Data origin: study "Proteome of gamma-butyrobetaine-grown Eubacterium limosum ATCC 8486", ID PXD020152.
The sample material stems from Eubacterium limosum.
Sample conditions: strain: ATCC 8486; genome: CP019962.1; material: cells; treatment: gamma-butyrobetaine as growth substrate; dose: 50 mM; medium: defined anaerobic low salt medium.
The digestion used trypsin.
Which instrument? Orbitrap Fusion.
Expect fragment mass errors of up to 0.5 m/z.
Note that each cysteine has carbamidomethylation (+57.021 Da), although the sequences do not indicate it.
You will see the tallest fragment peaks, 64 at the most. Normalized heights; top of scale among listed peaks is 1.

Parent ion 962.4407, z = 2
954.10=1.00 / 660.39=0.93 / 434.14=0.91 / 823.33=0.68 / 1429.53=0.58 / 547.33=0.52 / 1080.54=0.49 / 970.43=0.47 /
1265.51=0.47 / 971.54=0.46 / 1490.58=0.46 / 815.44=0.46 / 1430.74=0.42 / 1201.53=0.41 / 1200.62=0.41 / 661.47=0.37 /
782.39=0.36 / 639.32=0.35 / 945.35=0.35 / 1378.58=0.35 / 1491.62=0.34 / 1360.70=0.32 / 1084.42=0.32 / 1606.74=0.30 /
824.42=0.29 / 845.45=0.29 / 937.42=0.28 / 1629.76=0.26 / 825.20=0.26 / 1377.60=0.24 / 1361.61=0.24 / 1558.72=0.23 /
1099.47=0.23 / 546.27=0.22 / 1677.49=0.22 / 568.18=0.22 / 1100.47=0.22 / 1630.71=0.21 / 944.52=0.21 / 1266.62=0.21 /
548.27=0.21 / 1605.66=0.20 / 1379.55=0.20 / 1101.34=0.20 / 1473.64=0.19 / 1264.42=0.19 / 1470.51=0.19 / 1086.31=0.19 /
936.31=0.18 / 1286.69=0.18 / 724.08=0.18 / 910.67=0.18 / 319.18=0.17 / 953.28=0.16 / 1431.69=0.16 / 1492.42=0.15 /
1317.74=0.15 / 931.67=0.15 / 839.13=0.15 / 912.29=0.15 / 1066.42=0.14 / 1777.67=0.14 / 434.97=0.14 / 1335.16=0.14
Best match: YMAENDTEFYIIN[Deamidated]ATK - confident
Mods: deamidation on N13 | Chemical formula: C86H126N18O30S | Explained intensity: 48% | Backbone bonds with an ion: 12 of 15 | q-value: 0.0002 | Taxon: Eubacterium limosum | Neutral mass: 1922.867 Da | Order taken from the database: Y1-M2, N5-D6, A14-T15
What each peak is: {"y6+": 660.39, "y4+": 434.14, "y7+": 823.33, "y12+": 1429.53, "y5+": 547.33, "y8+": 970.43, "b12+": 1490.58, "y14++": 815.44, "y10+": 1200.62, "y6+ M+1": 661.47, "b12+ M+1": 1491.62, "y7+ M+1": 824.42, "y14+": 1629.76, "b11+": 1377.60, "y13+": 1558.72, "y9+": 1099.47, "y14+ M+1": 1630.71, "y5+ M+1": 548.27, "b13+": 1605.66, "b12-NH3+": 1473.64, "b10+": 1264.42, "b8-H2O+": 936.31, "b6+": 724.08, "y3+": 319.18, "prec-H2O++": 953.28, "b15+": 1777.67, "y4+ M+1": 434.97}